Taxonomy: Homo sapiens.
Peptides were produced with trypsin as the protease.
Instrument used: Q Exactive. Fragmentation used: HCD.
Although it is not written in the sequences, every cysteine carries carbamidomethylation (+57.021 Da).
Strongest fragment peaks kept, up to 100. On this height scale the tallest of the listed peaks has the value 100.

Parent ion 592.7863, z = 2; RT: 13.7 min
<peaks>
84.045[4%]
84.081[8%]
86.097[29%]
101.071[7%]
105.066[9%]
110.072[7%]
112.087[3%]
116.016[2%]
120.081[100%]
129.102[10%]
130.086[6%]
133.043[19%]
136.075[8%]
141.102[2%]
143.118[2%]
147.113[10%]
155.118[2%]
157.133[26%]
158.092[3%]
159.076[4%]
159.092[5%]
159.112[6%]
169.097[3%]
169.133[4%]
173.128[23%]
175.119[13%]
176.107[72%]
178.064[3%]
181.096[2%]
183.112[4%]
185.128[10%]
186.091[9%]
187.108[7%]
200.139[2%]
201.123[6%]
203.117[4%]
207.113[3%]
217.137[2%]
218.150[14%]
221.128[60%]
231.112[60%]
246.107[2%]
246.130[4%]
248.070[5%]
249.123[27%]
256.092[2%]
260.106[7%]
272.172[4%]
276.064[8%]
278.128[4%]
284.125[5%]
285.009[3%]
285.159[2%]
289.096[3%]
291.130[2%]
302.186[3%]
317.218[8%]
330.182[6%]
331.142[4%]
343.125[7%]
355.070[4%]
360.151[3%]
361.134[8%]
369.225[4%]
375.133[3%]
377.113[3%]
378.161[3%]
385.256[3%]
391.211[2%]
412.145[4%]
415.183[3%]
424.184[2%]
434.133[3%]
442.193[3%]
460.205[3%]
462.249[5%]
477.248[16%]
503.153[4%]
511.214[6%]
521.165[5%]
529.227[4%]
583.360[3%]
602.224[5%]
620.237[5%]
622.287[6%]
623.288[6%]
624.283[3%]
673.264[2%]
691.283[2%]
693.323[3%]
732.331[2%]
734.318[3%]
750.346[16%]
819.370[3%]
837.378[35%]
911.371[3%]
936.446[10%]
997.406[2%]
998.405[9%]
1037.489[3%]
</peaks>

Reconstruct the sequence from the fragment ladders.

The 2+ precursor at m/z 592.7863 corresponds to a neutral mass of 1183.558 Da.

The y series is read from the C-terminus and starts from water plus a proton (19.018):
y1 147.113: +128.095 = K
y2 218.150: +71.037 = A
y3 317.218: +99.068 = V
y4 477.248: +160.030 = C(+57.02)
y6 693.323: +216.075 = a gap that may be D + T, or E + S (this step gives no order)
y7 750.346: +57.023 = G
y8 837.378: +87.032 = S
y9 936.446: +99.068 = V
y10 1037.489: +101.043 = T
What is left from the last y ion to MH+: 147.08 = F

That gives FTVSG[216.075]CVAK; these steps do not settle the rest.

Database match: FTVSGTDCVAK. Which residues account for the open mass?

- TD: calculated 216.075, observed 216.075
The peptide's calculated mass is 1183.554 Da.

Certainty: firm, 99%
Peak labels:
120.081 → Imm-F
221.128 → a2+
231.112 → b2-H2O+
837.378 → y8+
249.123 → b2+
133.043 → Imm-C(cam)
750.346 → y7+
477.248 → y4+
218.150 → y2+
936.446 → y9+
129.102 → y1-H2O+
147.113 → y1+
317.218 → y3+
276.064 → int(DC)
84.081 → Imm-K-NH3
361.134 → int(SGTD)
187.108 → int(VS)
260.106 → int(CV)
330.182 → b3-H2O+
201.123 → y2-NH3+
159.112 → int(VS-CO)
130.086 → y1-NH3+
248.070 → int(DC-CO)
331.142 → int(CVA)
159.076 → int(GT)
693.323 → y6+
819.370 → y8-H2O+
434.133 → int(GTDC)
377.113 → int(TDC)
375.133 → int(DCV)
169.097 → int(VS-H2O)
1037.489 → y10+
200.139 → y2-H2O+
246.107 → int(SGT)
732.331 → y7-H2O+